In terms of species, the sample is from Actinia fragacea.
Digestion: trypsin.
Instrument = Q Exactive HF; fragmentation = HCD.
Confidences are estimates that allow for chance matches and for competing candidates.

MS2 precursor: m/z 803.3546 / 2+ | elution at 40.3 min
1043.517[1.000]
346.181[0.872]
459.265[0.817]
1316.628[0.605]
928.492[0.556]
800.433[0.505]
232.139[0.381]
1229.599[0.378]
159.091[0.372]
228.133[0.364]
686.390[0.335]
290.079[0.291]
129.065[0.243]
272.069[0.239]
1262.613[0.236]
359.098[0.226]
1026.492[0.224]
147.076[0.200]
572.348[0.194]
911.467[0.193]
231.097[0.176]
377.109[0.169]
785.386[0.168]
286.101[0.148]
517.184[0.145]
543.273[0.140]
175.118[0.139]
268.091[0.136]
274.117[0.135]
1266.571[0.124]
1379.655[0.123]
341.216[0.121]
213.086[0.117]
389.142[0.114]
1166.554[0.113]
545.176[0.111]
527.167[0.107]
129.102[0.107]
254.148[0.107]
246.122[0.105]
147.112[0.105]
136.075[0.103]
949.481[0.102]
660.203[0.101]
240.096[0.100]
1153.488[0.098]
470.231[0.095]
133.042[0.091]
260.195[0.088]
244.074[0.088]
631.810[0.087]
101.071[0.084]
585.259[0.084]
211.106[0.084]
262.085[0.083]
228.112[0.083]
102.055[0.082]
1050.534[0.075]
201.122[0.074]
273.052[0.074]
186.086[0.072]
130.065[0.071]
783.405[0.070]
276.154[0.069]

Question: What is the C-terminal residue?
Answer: Arginine, symbol R.

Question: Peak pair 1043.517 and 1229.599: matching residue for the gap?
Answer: Delta = 186.082; match: tryptophan (W) (residue mass 186.079).

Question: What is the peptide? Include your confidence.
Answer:
1. EC(cam)SWDQNNIINGR: confident, 99%

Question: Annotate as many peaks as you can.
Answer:
101.071: Imm-Q
102.055: a1
133.042: Imm-C(cam)
159.091: Imm-W
175.118: y1
228.133: internal NI
232.139: y2
246.122: internal SW-CO
262.085: a2
272.069: b2-H2O
274.117: internal SW
290.079: b2
341.216: internal NII
346.181: y3
359.098: b3-H2O
377.109: b3
389.142: internal SWD
459.265: y4
470.231: internal QNNI
545.176: b4-H2O
572.348: y5
660.203: b5-H2O
686.390: y6
783.405: y7-NH3
800.433: y7
911.467: y8-NH3
928.492: y8
1026.492: y9-NH3
1043.517: y9
1229.599: y10
1316.628: y11

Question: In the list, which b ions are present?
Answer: b2 and b3.